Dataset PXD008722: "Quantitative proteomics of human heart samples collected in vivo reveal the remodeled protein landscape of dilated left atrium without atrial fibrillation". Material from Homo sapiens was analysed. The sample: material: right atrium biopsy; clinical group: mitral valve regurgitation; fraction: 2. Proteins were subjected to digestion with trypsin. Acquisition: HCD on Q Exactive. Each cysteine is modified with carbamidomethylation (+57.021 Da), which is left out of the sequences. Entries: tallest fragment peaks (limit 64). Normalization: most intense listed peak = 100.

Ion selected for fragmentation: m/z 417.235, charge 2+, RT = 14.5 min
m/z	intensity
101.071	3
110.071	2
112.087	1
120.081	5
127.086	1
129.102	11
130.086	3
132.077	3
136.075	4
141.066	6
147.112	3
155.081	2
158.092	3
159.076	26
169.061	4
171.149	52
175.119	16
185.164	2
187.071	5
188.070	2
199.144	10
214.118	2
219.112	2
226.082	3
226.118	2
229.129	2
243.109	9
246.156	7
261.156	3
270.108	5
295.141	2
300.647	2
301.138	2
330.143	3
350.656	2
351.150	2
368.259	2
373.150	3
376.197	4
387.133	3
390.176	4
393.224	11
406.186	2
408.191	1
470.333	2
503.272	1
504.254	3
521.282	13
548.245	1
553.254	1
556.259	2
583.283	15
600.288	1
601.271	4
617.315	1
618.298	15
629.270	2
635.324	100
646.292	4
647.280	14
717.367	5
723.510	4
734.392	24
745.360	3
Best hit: VVNQFAR
How sure: 0.99
Formula: C37H60N12O10; Cleavages seen: 6 of 6; Source protein: Mitochondrial intermediate peptidase (MIPEP, Q99797); Residues: 539-545; Protein's organism: Homo sapiens
Marked peaks: 101.071: immonium Q, 112.087: immonium R-NH3, 120.081: immonium F, 158.092: y1-NH3, 171.149: a2, 175.119: y1, 199.144: b2, 214.118: int VN, 219.112: int FA, 229.129: y2-NH3, 243.109: int NQ, 246.156: y2, 376.197: y3-NH3, 390.176: int NQF, 393.224: y3, 503.272: y4-H2O, 504.254: y4-NH3, 521.282: y4, 618.298: y5-NH3, 635.324: y5, 717.367: y6-NH3, 734.392: y6